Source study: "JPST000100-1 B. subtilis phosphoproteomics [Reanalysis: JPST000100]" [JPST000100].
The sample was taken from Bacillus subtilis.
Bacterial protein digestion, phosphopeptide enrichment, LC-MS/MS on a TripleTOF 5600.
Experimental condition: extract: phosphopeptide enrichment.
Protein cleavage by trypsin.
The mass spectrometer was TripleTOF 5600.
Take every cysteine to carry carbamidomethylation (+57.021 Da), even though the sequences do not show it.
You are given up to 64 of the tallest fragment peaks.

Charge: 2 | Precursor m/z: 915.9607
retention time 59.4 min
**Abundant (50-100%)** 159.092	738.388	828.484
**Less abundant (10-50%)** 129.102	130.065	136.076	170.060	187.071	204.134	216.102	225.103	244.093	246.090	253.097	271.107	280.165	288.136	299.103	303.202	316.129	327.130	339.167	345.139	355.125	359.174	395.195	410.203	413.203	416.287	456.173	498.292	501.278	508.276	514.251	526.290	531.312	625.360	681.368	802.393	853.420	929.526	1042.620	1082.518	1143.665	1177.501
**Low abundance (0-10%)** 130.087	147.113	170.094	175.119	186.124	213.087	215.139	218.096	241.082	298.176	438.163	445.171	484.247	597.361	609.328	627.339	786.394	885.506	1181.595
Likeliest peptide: WEEGGETLTPSLDLVGK - near certain
PTMs: none
Cleavages seen: 11 of 16
Species: Bacillus subtilis
Observed mass: 1829.907 Da
Order taken from the database: W1-E2, G4-E6, P10-L12
Labelled peaks: y1 at 147.11 | y2 at 204.13 | y3 at 303.20 | y4 at 416.29 | y5 at 531.31 | y8 at 828.48 | y9 at 929.53 | y10 at 1042.62 | y11 at 1143.67 | b2 at 316.13 | b3 at 445.17 | y1-H2O at 129.10 | y1-NH3 at 130.09 | y2-H2O at 186.12 | a2 at 288.14 | internal EGG at 244.09 | internal PSL-H2O at 280.17 | internal PSL at 298.18 | internal GGET at 345.14 | internal PSLD at 413.20 | internal PSLDL at 526.29 | internal PSLDLV at 625.36 | imm. W at 159.09